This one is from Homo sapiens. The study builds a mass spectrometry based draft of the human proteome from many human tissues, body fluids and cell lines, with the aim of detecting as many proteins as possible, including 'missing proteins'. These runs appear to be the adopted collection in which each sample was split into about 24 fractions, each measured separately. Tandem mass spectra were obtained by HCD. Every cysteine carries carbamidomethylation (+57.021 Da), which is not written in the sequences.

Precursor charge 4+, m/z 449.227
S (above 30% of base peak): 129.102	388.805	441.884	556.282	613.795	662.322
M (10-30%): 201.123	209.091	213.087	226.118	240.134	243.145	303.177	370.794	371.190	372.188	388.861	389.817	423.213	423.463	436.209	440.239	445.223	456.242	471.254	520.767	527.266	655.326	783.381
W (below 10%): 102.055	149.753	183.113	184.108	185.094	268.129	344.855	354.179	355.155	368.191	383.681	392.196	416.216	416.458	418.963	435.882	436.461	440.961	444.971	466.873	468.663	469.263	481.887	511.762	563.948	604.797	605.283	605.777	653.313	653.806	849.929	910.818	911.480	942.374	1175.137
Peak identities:
303.177 → y(2)
440.239 → y(3)
527.266 → y(4)
655.326 → y(5)
783.381 → y(6)
392.196 → y(6)^2
911.480 → y(7)
456.242 → y(7)^2
520.767 → y(8)^2
556.282 → y(9)^2
371.190 → y(9)^3
613.795 → y(10)^2
662.322 → y(11)^2
441.884 → y(11)^3
243.145 → b(2)
372.188 → b(3)
471.254 → b(4)
423.213 → b(11)^3
383.681 → y(6)-17^2
511.762 → y(8)-18^2
604.797 → y(10)-18^2
605.283 → y(10)-17^2
653.313 → y(11)-18^2
653.806 → y(11)-17^2
226.118 → b(2)-17
354.179 → b(3)-18
355.155 → b(3)-17
444.971 → precursor-17^4
185.094 → int. PD-28
213.087 → int. PD
102.055 → imm. E
445.223 → precursor-17^4+i
Assignment: NKEVPDAEKQQSHQR
Reliability: firm, 99%
Modifications: none | Molecular formula: C73H120N26O27 | From protein: Interferon-induced protein with tetratricopeptide repeats 3 (IFIT3, O14879) | Protein positions: 349-363 | Protein's organism: Homo sapiens | Measured neutral mass: 1792.879 Da